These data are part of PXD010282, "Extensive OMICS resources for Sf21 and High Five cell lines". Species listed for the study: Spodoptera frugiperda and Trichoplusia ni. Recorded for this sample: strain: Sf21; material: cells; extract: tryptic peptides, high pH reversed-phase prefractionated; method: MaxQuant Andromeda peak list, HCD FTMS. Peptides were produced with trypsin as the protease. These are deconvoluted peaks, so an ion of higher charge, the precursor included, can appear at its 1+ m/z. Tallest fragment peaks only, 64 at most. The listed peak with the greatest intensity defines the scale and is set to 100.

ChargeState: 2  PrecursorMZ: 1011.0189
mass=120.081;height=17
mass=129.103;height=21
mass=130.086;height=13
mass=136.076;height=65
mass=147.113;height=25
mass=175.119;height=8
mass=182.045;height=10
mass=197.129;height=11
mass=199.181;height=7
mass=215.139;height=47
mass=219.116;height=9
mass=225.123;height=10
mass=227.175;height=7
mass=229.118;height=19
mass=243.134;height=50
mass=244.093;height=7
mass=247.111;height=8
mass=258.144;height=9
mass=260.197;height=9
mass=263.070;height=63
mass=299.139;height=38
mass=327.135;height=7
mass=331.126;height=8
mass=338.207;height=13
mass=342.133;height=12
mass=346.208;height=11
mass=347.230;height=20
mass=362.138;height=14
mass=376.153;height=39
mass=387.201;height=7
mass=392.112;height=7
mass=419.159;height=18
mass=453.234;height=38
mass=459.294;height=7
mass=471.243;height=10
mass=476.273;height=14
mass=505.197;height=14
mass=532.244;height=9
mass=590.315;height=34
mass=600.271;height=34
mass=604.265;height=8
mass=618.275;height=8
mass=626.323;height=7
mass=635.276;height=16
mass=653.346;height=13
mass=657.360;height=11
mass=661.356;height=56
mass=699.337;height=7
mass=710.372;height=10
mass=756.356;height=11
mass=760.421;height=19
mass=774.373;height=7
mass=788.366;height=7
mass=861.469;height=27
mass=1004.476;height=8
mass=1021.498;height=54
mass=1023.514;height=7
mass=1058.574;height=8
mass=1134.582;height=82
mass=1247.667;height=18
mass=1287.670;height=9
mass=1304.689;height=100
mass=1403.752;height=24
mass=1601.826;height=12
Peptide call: ELIDM(+15.99)VGILC(+57.02)TVANESLK
Confidence: 0.99
Formula: C86H149N21O30S2
Theoretical neutral mass: 2020.0221 Da
Intensity explained: 77%
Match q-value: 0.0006
Measured neutral mass: 2020.023 Da
Interpreted peaks: 129.103 y1-18; 130.086 y1-17; 147.113 y1; 199.181 internal-LI-28; 215.139 a2; 219.116 internal-M(+15.99)V-28; 225.123 b2-18; 227.175 internal-LI; 229.118 internal-ID; 243.134 b2; 244.093 internal-NE; 247.111 internal-M(+15.99)V; 260.197 y2; 263.070 internal-DM(+15.99); 331.126 internal-NES; 338.207 b3-18; 347.230 y3; 362.138 internal-DM(+15.99)V; 376.153 internal-IDM(+15.99); 419.159 internal-DM(+15.99)VG; 453.234 b4-18; 471.243 b4; 476.273 y4; 590.315 y5; 600.271 b5-18; 618.275 b5; 653.346 b6-64; 661.356 y6; 699.337 b6-18; 710.372 b7-64; 756.356 b7-18; 760.421 y7; 774.373 b7; 861.469 y8; 1004.476 y9-17; 1021.498 y9; 1134.582 y10; 1247.667 y11; 1287.670 y12-17; 1304.689 y12; 1403.752 y13; 1601.826 y15-64